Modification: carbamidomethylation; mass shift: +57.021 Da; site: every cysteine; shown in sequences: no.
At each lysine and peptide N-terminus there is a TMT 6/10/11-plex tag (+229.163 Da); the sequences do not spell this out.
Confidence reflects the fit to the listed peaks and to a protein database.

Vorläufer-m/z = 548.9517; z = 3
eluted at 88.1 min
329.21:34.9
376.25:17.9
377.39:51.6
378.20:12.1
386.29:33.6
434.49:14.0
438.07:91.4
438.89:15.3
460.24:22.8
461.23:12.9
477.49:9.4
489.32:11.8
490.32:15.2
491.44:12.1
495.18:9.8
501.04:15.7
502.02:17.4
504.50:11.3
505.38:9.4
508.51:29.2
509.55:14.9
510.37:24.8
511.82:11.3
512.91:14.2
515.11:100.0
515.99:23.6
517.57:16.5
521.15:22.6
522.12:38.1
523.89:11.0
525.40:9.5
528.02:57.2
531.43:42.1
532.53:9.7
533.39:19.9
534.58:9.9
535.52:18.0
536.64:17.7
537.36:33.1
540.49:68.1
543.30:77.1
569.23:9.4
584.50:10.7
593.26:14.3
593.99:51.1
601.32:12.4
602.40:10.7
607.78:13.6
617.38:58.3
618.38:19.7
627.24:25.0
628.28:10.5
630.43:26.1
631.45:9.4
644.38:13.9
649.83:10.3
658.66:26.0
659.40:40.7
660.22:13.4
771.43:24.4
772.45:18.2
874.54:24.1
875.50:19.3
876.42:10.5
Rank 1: GVSSGPGPM(+15.99)GLMGPR, fairly high
Modifications: oxidation on M9 | Calculated mass: 1643.8326 Da | Bond coverage: 5 of 14 | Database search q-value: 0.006 | Protein match: Collagen alpha-2(I) chain (Col1a2, Q01149) | Protein positions: 91-105 | Protein's organism: Mus musculus | Measured neutral mass: 1643.833 Da
Fragment matches: 329.21 (y3), 377.39 (b7-H2O^2), 386.29 (b2 or b7^2), 438.07 (y8^2), 460.24 (y4), 508.51 (b9^2), 515.11 (y10^2), 528.02 (b10-H2O^2), 617.38 (b5), 618.38 (b5 isotope), 630.43 (y6 or y13^2), 771.43 (b7), 874.54 (y8)

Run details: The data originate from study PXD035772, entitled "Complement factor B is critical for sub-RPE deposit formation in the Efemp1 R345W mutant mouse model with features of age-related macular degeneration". The sample is from Mus musculus. Digestion was done with trypsin. Acquisition details: instrument Orbitrap Fusion Lumos, fragmentation CID. Fragment m/z values are accurate only to about 0.5.